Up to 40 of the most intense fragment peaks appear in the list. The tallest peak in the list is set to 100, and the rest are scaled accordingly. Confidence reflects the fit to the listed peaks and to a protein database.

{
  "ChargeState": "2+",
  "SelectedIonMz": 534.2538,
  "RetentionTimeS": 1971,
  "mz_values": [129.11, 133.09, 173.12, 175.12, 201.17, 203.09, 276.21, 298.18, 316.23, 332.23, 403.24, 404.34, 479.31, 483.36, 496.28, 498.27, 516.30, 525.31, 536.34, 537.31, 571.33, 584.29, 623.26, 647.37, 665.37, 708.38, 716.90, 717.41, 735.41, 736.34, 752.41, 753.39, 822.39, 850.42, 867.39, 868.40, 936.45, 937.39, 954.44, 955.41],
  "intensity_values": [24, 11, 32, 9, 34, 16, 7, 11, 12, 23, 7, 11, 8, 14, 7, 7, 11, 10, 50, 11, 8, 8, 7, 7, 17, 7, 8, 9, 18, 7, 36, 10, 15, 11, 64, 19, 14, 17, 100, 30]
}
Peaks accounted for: 133.09 (y1 +N), 332.23 (y3 +KA), 479.31 (y4 +F), 536.34 (y5 +G), 665.37 (y6 +E), 752.41 (y7 +S), 867.39 (y8 +D), 954.44 (y9 +S), 201.17 (b2 +IS), 316.23 (b3 +D), 403.24 (b4 +S), 736.34 (b7 +EGF), 647.37 (y6-H2O), 735.41 (y7-NH3), 850.42 (y8-NH3), 936.45 (y9-H2O), 937.39 (y9-NH3), 298.18 (b3-H2O), 571.33 (b6-H2O), 173.12 (a2), 708.38 (a7), 525.31 (p-H2O^2+), 537.31 (y5 isotope), 753.39 (y7 isotope), 868.40 (y8 isotope), 955.41 (y9 isotope)
Best hit: ISDSEGFKAN
Conf.: confident
Alternative assignments: none in contention
PTMs: none
Chemical formula: C45H70N12O18
Mass error: -0.1 ppm
Share of listed intensity explained: 79%
Cleavages seen: 8 of 9
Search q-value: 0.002
Measured neutral mass: 1066.493 Da
Order not fixed by the main ion series: K8-A9

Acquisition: Organism(s): Homo sapiens. The protease here was trypsin. MS instrument: Orbitrap Fusion Lumos | fragmentation: HCD. MS2 resolution: low (0.5 m/z tolerance).